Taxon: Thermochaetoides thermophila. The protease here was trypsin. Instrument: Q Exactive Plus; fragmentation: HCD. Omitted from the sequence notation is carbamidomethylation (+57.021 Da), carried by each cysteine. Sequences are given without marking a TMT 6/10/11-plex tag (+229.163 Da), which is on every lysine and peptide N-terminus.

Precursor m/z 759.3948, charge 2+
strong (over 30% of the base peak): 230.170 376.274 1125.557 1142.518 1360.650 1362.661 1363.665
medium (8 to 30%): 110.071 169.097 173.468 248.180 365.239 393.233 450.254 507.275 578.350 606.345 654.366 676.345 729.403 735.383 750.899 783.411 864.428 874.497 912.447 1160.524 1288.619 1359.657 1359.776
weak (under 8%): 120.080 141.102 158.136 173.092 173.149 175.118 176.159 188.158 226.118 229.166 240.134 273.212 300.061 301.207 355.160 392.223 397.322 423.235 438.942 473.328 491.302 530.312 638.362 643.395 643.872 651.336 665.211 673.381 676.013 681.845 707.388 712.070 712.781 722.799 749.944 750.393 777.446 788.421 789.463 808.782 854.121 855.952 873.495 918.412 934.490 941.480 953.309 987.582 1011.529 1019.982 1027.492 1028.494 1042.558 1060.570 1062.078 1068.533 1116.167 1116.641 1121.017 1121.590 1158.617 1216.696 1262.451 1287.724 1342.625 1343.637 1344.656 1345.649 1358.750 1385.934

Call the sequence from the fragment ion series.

Taking the precursor at m/z 759.3948 with its charge of 2+, we get a neutral mass of 1516.775 Da.

The y-ion series, read from the C-terminus, with a start of 19.018 (water plus a proton):
y1 376.274: +357.256 = K(+229.16)
y2 491.302: +115.028 = D
y3 654.366: +163.064 = Y
y4 783.411: +129.045 = E
y5 912.447: +129.036 = E
y6 1011.529: +99.082 = V
y7 1068.533: +57.004 = G
y8 1125.557: +57.024 = G
From the final y ion to the full peptide (MH+): 392.23 = Y with the terminal +229.16

In the b series, reading runs from the N-terminus and begins at a proton (1.007):
b1 393.233: +392.226 = Y with the terminal +229.16
b2 450.254: +57.021 = G
b3 507.275: +57.021 = G
b4 606.345: +99.070 = V
b5 735.383: +129.038 = E
b6 864.428: +129.045 = E
b7 1027.492: +163.064 = Y
b8 1142.518: +115.026 = D
Mass difference, last b ion to MH+ minus H2O: 357.25 = K(+229.16)

It matches YGGVEEYDK, which is 1516.782 Da by calculation.

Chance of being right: 0.99
Peak identities: [(376.274, "y1"), (491.302, "y2"), (654.366, "y3"), (783.411, "y4"), (912.447, "y5"), (1011.529, "y6"), (1068.533, "y7"), (1125.557, "y8"), (393.233, "b1"), (450.254, "b2"), (507.275, "b3"), (606.345, "b4"), (735.383, "b5"), (864.428, "b6"), (1027.492, "b7"), (1142.518, "b8"), (365.239, "a1"), (578.350, "a4"), (707.388, "a5"), (750.393, "parent-18(2+)"), (230.170, "intact tag"), (750.899, "parent-18(2+) 13C")]